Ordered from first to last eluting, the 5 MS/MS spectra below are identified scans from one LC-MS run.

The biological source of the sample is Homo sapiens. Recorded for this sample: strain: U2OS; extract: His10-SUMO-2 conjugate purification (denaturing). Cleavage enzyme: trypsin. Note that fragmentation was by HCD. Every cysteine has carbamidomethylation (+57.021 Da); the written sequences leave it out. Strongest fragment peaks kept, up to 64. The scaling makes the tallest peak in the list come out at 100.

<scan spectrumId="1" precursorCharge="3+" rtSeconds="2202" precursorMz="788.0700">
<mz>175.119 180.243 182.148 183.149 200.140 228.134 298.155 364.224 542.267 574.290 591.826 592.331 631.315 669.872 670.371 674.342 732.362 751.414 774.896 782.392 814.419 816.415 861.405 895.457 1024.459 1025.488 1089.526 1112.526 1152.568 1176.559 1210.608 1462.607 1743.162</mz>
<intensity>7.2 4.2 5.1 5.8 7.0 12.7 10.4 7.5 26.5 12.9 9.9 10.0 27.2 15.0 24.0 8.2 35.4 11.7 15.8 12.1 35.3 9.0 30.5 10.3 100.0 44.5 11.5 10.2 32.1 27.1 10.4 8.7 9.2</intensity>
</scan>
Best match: GNRVDGSKPIWKYETGPGGTSR
Estimated confidence: probable, 90%
Modified residues: none; Organism: Homo sapiens
Peak labels: 175.119: y1 | 542.267: b5 | 574.290: y6 | 631.315: y7 | 669.872: b12^2 | 670.371: b12^2 iso1 | 732.362: y8 | 774.896: y14^2 | 782.392: prec-NH3^3 | 814.419: b8 | 861.405: y9 | 1024.459: y10 | 1152.568: y11

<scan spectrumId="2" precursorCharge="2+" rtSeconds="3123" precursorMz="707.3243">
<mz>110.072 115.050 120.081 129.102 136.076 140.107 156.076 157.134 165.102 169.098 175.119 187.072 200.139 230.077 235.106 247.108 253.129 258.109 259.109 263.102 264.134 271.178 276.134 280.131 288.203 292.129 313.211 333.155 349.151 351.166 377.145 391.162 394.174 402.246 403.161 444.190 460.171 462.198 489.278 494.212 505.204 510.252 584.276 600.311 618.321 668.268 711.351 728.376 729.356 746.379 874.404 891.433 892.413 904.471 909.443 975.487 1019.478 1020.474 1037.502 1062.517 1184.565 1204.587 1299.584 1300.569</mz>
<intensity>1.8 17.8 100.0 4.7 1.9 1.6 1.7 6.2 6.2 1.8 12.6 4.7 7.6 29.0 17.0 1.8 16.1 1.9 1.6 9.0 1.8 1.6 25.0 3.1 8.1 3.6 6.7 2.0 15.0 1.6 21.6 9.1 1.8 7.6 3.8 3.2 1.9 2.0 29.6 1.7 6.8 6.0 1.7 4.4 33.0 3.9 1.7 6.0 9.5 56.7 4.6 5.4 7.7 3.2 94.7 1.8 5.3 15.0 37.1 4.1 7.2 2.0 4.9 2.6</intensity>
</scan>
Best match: (+43.01)-ADFQYQESNLR
Estimated confidence: secure, 99%
Modified residues: carbamylation on the N-terminus; Organism: Homo sapiens
Peak labels: 115.050: b1 | 120.081: F immonium | 136.076: Y immonium | 175.119: y1 | 230.077: b2 | 235.106: DF-CO internal | 258.109: QE internal | 263.102: DF internal | 264.134: QY-CO internal | 271.178: y2-NH3 | 276.134: FQ internal | 288.203: y2 | 292.129: QY internal | 349.151: a3 | 377.145: b3 | 391.162: DFQ internal | 402.246: y3 | 489.278: y4 | 505.204: b4 | 510.252: y8-H2O^2 | 584.276: y9-NH3^2 | 600.311: y5-H2O | 618.321: y5 | 668.268: b5 | 728.376: y6-H2O | 729.356: y6-NH3 | 746.379: y6 | 891.433: y7-H2O | 892.413: y7-NH3 | 909.443: y7 | 1020.474: y8-NH3 | 1037.502: y8 | 1184.565: y9

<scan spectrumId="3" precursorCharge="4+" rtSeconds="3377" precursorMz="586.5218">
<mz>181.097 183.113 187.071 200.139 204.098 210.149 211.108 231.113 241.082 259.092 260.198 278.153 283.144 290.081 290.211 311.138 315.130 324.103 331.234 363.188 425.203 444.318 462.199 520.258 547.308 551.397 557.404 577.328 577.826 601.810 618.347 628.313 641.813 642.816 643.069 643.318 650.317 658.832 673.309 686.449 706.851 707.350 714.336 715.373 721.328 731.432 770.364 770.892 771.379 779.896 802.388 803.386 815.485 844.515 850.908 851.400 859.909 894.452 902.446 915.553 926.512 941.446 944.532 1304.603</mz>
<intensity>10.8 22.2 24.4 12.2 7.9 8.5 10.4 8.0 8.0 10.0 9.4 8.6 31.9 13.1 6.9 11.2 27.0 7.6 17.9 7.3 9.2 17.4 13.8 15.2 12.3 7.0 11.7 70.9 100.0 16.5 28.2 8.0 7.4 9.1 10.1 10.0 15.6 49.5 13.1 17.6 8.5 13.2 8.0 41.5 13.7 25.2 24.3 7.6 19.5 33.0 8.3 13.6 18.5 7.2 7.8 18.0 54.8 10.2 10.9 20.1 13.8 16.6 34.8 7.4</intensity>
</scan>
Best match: DAQFYCELNYRLPSGNHMK
Estimated confidence: secure, 99%
Modified residues: only the fixed ones; Organism: Homo sapiens
Peak labels: 187.071: b2 | 278.153: y2 | 315.130: b3 | 462.199: b4 | 601.810: y10^2 | 650.317: y11-NH3^2 | 658.832: y11^2 | 673.309: y6 | 715.373: y12^2 | 770.364: y7 | 770.892: y13-H2O^2 | 771.379: y13-NH3^2 | 779.896: y13^2 | 850.908: y14-H2O^2 | 851.400: y14-NH3^2 | 859.909: y14^2 | 941.446: y15^2
Apparently also in the isolation window: QEALLAAISEK [z=2] - 363.188: y3 | 547.308: y5 | 618.347: y6 | 731.432: y7 | 844.515: y8 | 915.553: y9

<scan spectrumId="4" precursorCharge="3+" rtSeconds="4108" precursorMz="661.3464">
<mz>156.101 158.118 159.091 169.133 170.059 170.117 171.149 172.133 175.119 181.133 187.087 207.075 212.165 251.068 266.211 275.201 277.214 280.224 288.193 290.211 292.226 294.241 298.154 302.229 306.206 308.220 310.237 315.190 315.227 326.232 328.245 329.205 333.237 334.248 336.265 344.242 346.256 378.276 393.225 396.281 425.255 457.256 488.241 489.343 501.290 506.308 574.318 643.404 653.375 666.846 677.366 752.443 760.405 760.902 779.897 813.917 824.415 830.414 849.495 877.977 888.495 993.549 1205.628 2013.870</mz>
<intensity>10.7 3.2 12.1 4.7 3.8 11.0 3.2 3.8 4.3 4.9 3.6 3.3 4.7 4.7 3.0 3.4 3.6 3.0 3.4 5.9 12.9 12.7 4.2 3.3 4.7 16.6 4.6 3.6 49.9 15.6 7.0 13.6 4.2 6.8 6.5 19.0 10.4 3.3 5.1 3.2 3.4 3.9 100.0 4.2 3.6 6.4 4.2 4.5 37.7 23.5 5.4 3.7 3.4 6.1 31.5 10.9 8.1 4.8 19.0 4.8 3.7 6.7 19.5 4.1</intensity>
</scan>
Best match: (+42.01)-WKYEKPDGSPVFIAFR
Estimated confidence: probable, 95%
Modified residues: acetylation on the N-terminus; Organism: Homo sapiens
Peak labels: 159.091: W immonium | 175.119: y1 | 393.225: y3 | 425.255: y7^2 | 506.308: y4 | 653.375: y5 | 752.443: y6 | 849.495: y7 | 993.549: y9 | 1205.628: y11

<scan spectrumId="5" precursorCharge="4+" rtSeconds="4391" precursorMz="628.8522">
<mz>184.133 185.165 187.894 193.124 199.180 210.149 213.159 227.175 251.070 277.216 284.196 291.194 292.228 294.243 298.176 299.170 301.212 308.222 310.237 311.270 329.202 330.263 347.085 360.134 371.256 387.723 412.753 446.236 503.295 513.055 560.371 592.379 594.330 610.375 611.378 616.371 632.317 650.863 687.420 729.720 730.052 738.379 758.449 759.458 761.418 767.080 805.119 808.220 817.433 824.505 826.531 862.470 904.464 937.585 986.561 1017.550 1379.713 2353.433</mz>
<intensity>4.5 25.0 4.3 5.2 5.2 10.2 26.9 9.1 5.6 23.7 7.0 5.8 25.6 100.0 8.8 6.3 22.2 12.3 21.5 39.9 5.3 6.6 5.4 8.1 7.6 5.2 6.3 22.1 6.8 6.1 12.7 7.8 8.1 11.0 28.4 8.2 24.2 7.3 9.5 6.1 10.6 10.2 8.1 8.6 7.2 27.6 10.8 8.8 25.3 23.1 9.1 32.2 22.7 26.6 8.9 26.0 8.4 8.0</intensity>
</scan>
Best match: VLINRIDLVCQAVLSGKWPSSR isolated at M+1
Estimated confidence: probable, 90%
Modified residues: only the fixed ones; Organism: Homo sapiens
Peak labels: 185.165: a2 | 213.159: b2 | 284.196: AVL internal | 299.170: QAV internal | 360.134: CQA internal | 412.753: b7^2 | 446.236: y4 | 594.330: y11^2 | 632.317: y5 | 738.379: y13^2 | 767.080: y20^3 | 817.433: y7 | 824.505: b7 | 904.464: y8 | 937.585: b8 | 1017.550: y9